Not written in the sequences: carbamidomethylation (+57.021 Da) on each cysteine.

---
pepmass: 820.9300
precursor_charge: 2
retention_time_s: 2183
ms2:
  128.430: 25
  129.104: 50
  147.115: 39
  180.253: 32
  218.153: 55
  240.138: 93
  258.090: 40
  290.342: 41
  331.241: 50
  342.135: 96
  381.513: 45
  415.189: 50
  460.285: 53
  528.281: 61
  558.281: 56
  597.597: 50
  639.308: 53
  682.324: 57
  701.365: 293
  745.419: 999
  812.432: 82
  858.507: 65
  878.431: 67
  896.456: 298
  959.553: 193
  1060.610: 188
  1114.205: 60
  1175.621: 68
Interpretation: (-17.03)-QKPEDTTIPSTELAK (confidence 0.99)
Precursor mass error: +9.1 ppm; Share of listed intensity explained: 84%; From protein: 26S proteasome non-ATPase regulatory subunit 8 (PSMD8, P48556); Protein's organism: Homo sapiens
Assignments: y1+ 147.12, y2+ 218.15, y3+ 331.24, y4+ 460.29, y7+ 745.42, y8+ 858.51, y9+ 959.55, y10+ 1060.61, y11+ 1175.62, y13++ 701.37, b2+ 240.14, b8+ 896.46, y1-H2O+ 129.10, b8-H2O+ 878.43, p-NH3++ 812.43, int. PED 342.14, int. PSTE 415.19

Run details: organism=Homo sapiens. Ions fragmented via HCD.